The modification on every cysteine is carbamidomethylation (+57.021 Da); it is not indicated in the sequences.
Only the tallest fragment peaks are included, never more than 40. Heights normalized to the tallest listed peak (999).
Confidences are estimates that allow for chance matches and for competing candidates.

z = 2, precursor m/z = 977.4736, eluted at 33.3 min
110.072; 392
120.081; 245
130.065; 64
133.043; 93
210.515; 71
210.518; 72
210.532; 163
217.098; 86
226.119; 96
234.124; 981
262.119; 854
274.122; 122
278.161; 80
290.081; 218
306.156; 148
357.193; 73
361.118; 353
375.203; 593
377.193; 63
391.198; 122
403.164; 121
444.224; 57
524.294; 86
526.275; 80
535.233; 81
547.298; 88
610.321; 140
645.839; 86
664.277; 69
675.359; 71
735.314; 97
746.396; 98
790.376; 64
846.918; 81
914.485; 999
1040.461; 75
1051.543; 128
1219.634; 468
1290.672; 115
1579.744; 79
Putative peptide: NFICEAPAHPAAQRPQF
Est. probability: 99%
Mods: only the fixed ones; Elemental formula: C87H128N26O24S; Share of listed intensity explained: 93%; Protein match: Ig-like domain-containing protein (A0A1I8I158); Protein positions: 161-177; Organism: Macrostomum lignano; Neutral mass: 1952.933 Da; Peptide ends: one end was not made by the enzyme
Peak labels:
y(8) 914.485
a(2) 234.124
b(2) 262.119
b(3) 375.203
y(11) 1219.634
imm(H) 110.072
CEA internal 361.118
imm(F) 120.081
CE internal 290.081
PAH internal 306.156
y(11)++ 610.321
y(9) 1051.543
IC internal 274.122
y(3) 391.198
ICE internal 403.164
y(12) 1290.672
y(6) 746.396
b(6) 735.314
PQ internal 226.119
imm(C(cam)) 133.043
y(4) 547.298
PAAQR internal 524.294
y(12)++ 645.839
y(15)++ 846.918
b(4) 535.233
y(9)++ 526.275
y(14) 1579.744
b(9) 1040.461
b(3)-H2O 357.193
y(5) 675.359
b(5) 664.277
y(14)++ 790.376
APAH internal 377.193

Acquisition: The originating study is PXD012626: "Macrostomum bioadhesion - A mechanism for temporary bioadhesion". The sample was taken from Macrostomum lignano. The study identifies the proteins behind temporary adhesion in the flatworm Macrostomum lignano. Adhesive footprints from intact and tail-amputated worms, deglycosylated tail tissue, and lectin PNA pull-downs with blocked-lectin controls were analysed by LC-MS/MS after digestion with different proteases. Sample conditions: strain: DV1. The peptides result from digestion with trypsin. Spectra were recorded on Q Exactive using HCD fragmentation.